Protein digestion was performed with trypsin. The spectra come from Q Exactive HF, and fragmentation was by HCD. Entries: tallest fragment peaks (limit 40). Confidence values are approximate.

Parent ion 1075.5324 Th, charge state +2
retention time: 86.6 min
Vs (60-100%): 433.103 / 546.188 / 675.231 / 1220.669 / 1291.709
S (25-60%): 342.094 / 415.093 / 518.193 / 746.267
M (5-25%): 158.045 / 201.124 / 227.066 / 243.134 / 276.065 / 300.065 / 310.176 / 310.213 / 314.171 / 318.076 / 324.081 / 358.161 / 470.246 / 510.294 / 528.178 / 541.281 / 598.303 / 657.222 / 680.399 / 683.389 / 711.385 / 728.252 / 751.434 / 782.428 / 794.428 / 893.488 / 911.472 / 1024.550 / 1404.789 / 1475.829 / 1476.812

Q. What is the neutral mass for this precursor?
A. By the relation M = (m/z − 1.00728) × 2, M is 2149.050 Da.

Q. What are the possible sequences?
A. [Formyl]-EC[Carbamidomethyl]DLEAIAPVLC[Carbamidomethyl]AGITVYK
ID confidence: 90%
Not ruled out: none found

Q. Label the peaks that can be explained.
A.
- b1, 158.05
- internal-TV, 201.12
- internal-LE, 243.13
- internal-C[Carbamidomethyl]D, 276.07
- b2-H2O, 300.07
- y2, 310.18
- internal-PVL, 310.21
- internal-LEA, 314.17
- b2, 318.08
- internal-DLE, 358.16
- b3-H2O, 415.09
- b3, 433.10
- internal-PVLC[Carbamidomethyl], 470.25
- y4, 510.29
- a4, 518.19
- b4-H2O, 528.18
- internal-PVLC[Carbamidomethyl]A, 541.28
- b4, 546.19
- internal-PVLC[Carbamidomethyl]AG, 598.30
- b5-H2O, 657.22
- b5, 675.23
- y6, 680.40
- b6-H2O, 728.25
- b6, 746.27
- y7, 751.43
- y15-NH3²⁺, 794.43
- y8, 911.47
- y9, 1024.55
- y11, 1220.67
- y12, 1291.71
- y13, 1404.79
- y14, 1475.83

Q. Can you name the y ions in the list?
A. y2, y4, y6, y7, y8, y9, y11, y12, y13 and y14.

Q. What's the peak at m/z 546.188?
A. That peak, m/z 546.188, is b4: the first 4 residues (ECDL), charge 1+.